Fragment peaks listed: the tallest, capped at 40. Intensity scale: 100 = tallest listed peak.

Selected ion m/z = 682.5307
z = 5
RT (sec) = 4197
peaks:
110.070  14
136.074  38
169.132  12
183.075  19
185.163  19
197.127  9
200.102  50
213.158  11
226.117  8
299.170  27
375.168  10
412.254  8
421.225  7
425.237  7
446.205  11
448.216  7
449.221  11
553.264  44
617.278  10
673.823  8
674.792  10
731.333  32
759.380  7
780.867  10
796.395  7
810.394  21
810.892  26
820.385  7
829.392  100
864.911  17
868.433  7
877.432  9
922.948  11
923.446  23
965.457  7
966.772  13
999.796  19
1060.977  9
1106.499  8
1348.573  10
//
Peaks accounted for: y13++ at 829.392, b2 at 200.102, y13+++ at 553.264, imm(Y) at 136.074, y11++ at 731.333, b3 at 299.170, y26+++ at 999.796, b2-NH3 at 183.075, int VI-CO at 185.163, y14++ at 864.911, imm(H) at 110.070, y25+++ at 966.772, int PV-CO at 169.132, int VI at 213.158, y3 at 446.205, y10++ at 674.792, y9++ at 617.278, y12++ at 780.867, y10 at 1348.573, y2 at 375.168, int PV at 197.127, y18++ at 1060.977, b4 at 412.254, y7 at 868.433, b15++ at 759.380, y13-H2O++ at 820.385, int PVLD at 425.237
Leading candidate: AQVIVMNHPGQIGN[Deamidated]GYAPVLDC[Nethylmaleimide]HTAHIAC[Nethylmaleimide]K
Confidence in the match: probable, 90%
Modifications: deamidation on N14, N-ethylmaleimide on C22 and N-ethylmaleimide on C29; Bond coverage: 15 of 29; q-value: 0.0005; Observed mass: 3407.617 Da; Order taken from the database: A1-Q2, M6-I12, G13-G15, C22-H23, T24-I27, C29-K30

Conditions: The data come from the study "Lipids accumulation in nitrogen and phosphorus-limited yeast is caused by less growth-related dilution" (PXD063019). Organisms in this study: Yarrowia lipolytica and Rhodotorula toruloides. The sample: strain: IFO0880; material: cells; method: label-free data-dependent acquisition, Orbitrap Fusion Lumos. The proteins underwent trypsin digestion. Method used for fragmentation: HCD.